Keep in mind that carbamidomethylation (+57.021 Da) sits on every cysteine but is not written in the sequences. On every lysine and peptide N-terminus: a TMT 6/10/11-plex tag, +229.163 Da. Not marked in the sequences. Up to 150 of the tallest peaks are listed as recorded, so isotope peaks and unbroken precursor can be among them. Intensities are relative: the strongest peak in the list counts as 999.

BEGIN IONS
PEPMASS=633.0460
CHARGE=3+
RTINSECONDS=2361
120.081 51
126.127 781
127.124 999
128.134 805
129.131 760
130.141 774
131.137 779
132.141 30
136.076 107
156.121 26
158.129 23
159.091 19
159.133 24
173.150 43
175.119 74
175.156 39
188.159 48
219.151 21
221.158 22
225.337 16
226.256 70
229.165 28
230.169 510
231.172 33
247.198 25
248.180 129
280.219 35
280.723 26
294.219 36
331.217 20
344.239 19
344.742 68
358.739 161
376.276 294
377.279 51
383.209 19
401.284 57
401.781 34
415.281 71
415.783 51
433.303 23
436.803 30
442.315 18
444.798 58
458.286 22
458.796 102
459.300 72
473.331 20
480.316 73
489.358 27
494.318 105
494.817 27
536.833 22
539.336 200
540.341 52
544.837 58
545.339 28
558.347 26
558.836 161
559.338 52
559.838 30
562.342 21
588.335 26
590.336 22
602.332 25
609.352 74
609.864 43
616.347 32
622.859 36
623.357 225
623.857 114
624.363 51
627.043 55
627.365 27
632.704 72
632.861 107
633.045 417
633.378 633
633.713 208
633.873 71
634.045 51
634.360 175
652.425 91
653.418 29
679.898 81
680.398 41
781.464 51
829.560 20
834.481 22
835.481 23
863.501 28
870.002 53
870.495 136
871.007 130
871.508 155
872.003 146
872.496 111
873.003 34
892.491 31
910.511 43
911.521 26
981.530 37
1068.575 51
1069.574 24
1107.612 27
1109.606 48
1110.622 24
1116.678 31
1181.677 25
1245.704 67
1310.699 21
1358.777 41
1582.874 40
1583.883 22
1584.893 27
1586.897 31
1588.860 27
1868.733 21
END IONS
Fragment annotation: 376.276 -> y1 +K; 539.336 -> y2 +Y; 652.425 -> y3 +L; 781.464 -> y4 +E; 910.511 -> y5 +E; 981.530 -> y6 +A; 1068.575 -> y7 +S; 1181.677 -> y8 +L; 1310.699 -> y9 +E; 294.219 -> b1++ +K; 358.739 -> b2++ +E; 829.560 -> b3 +L; 415.281 -> b3++; 458.796 -> b4++ +S; 494.318 -> b5++ +A; 1116.678 -> b6 +E; 558.836 -> b6++; 1245.704 -> b7 +E; 623.357 -> b7++; 1358.777 -> b8 +L; 679.898 -> b8++; 892.491 -> y5-H2O; 627.043 -> parent-H2O+++; 627.365 -> parent-NH3+++; 633.045 -> parent+++; 136.076 -> Y immonium; 230.169 -> cleaved tag; 126.127 -> reporter; 127.124 -> reporter; 128.134 -> reporter; 129.131 -> reporter; 130.141 -> reporter; 131.137 -> reporter; 132.141 -> reporter isotope; 231.172 -> cleaved tag isotope; 377.279 -> y1 isotope; 415.783 -> b3++ isotope; 459.300 -> b4++ isotope; 494.817 -> b5++ isotope; 540.341 -> y2 isotope; 559.338 -> b6++ isotope; 559.838 -> b6++ 2nd isotope; 623.857 -> b7++ isotope; 624.363 -> b7++ 2nd isotope; 633.378 -> parent+++ isotope; 633.713 -> parent+++ 2nd isotope; 634.045 -> parent+++ 3rd isotope; 680.398 -> b8++ isotope; 911.521 -> y5 isotope; 1069.574 -> y7 isotope
Hits:
#1 KELSAEELYK	confident, 99%
Calculated monoisotopic mass: 1896.1177 Da | Precursor error: -0.8 ppm | Matched intensity: 75% | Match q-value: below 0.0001 | Species: Homo sapiens | Order not shown by the fragments: none

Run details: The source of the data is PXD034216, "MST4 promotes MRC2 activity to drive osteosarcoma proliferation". The sample originates from Homo sapiens. The peptides result from digestion with trypsin. These are HCD spectra acquired on Orbitrap Fusion.